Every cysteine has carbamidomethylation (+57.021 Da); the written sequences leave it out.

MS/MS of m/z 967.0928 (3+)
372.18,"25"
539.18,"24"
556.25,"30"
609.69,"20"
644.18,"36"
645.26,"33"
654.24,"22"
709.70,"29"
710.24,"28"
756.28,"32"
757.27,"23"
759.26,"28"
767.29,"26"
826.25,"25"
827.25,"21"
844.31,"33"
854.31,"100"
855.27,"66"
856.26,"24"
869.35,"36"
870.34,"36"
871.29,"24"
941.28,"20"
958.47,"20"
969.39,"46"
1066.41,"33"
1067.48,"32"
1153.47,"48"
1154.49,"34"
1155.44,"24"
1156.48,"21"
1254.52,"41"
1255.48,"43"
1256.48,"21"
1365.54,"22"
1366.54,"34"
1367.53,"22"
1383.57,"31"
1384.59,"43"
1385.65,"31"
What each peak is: 372.18 = y3; 539.18 = y4; 654.24 = y5; 767.29 = y6; 854.31 = y7; 1066.41 = y9; 1153.47 = y10; 1254.52 = y11; 1383.57 = y12; 844.31 = b7; 941.28 = b8; 709.70 = b12^2; 759.26 = b13^2; 556.25 = y5-98; 756.28 = y7-98; 869.35 = y8-98; 1365.54 = y12-18; 826.25 = b7-18; 1255.48 = b22-18^2; 855.27 = y7 M+1; 1154.49 = y10 M+1
Sequence: EAPKEECPEAM(ox)EVETSVISIDS(ph)PQK
Confidence: probable, 95%
PTMs: oxidation on M11 and phosphorylation on S22
Calculated monoisotopic mass: 2898.2552 Da
Precursor error: +0.5 ppm
Measured neutral mass: 2898.257 Da

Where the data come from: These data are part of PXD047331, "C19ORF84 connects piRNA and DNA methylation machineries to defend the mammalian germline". The sample was taken from Mus musculus. Digest: trypsin. Spectra from Orbitrap Fusion Lumos, fragmentation method HCD. The fragment scans are low resolution (about ±0.5 m/z).